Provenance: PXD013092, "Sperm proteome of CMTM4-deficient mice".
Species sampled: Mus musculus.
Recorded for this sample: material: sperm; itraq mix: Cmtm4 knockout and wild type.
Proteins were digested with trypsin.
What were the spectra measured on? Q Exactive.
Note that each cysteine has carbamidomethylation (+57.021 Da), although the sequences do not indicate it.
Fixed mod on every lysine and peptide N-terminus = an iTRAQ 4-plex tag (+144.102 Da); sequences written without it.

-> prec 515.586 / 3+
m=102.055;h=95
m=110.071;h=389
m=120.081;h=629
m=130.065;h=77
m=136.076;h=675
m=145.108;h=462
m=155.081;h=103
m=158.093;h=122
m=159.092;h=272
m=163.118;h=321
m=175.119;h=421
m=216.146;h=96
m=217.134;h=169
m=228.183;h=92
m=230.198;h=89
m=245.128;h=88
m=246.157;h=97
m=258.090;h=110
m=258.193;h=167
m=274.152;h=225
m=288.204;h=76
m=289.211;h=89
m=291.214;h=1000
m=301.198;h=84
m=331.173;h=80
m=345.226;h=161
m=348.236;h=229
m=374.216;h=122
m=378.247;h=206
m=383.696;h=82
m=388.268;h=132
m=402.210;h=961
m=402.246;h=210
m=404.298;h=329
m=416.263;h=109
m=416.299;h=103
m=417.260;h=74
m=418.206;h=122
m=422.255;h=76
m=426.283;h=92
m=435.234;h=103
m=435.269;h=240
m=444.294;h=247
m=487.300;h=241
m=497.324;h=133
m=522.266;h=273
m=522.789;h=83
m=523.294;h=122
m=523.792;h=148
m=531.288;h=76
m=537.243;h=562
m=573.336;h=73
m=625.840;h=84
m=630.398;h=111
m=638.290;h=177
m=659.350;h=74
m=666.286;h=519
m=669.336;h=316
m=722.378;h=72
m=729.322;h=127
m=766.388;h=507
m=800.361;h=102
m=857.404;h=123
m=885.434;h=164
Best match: YGGDEIPFSPYR, 99%
Mods: only the fixed ones; Molecular formula: C69[13C]3H101N16[15N]O21; Intensity explained: 37%; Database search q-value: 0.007; Protein match: Filamin-A (Flna, Q8BTM8); Position in protein: 1622-1633; Neutral mass: 1543.736 Da; Order taken from the database: Y1-D4, P10-Y11
Peak annotations:
m=102.055;h=95 (immonium E)
m=110.071;h=389 (unknown)
m=120.081;h=629 (immonium F)
m=130.065;h=77 (unknown)
m=136.076;h=675 (immonium Y)
m=145.108;h=462 (whole tag)
m=155.081;h=103 (unknown)
m=158.093;h=122 (y1-NH3+)
m=159.092;h=272 (unknown)
m=163.118;h=321 (unknown)
m=175.119;h=421 (y1+)
m=216.146;h=96 (unknown)
m=217.134;h=169 (unknown)
m=228.183;h=92 (unknown)
m=230.198;h=89 (unknown)
m=245.128;h=88 (unknown)
m=246.157;h=97 (unknown)
m=258.090;h=110 (unknown)
m=258.193;h=167 (unknown)
m=274.152;h=225 (unknown)
m=288.204;h=76 (unknown)
m=289.211;h=89 (unknown)
m=291.214;h=1000 (unknown)
m=301.198;h=84 (unknown)
m=331.173;h=80 (unknown)
m=345.226;h=161 (unknown)
m=348.236;h=229 (unknown)
m=374.216;h=122 (unknown)
m=378.247;h=206 (unknown)
m=383.696;h=82 (y6++)
m=388.268;h=132 (unknown)
m=402.210;h=961 (unknown)
m=402.246;h=210 (unknown)
m=404.298;h=329 (unknown)
m=416.263;h=109 (unknown)
m=416.299;h=103 (unknown)
m=417.260;h=74 (unknown)
m=418.206;h=122 (y3-NH3+)
m=422.255;h=76 (unknown)
m=426.283;h=92 (unknown)
m=435.234;h=103 (y3+)
m=435.269;h=240 (unknown)
m=444.294;h=247 (unknown)
m=487.300;h=241 (unknown)
m=497.324;h=133 (unknown)
m=522.266;h=273 (y4+)
m=522.789;h=83 (unknown)
m=523.294;h=122 (unknown)
m=523.792;h=148 (unknown)
m=531.288;h=76 (unknown)
m=537.243;h=562 (b4+)
m=573.336;h=73 (unknown)
m=625.840;h=84 (unknown)
m=630.398;h=111 (unknown)
m=638.290;h=177 (a5+)
m=659.350;h=74 (unknown)
m=666.286;h=519 (b5+)
m=669.336;h=316 (y5+)
m=722.378;h=72 (unknown)
m=729.322;h=127 (unknown)
m=766.388;h=507 (y6+)
m=800.361;h=102 (unknown)
m=857.404;h=123 (unknown)
m=885.434;h=164 (unknown)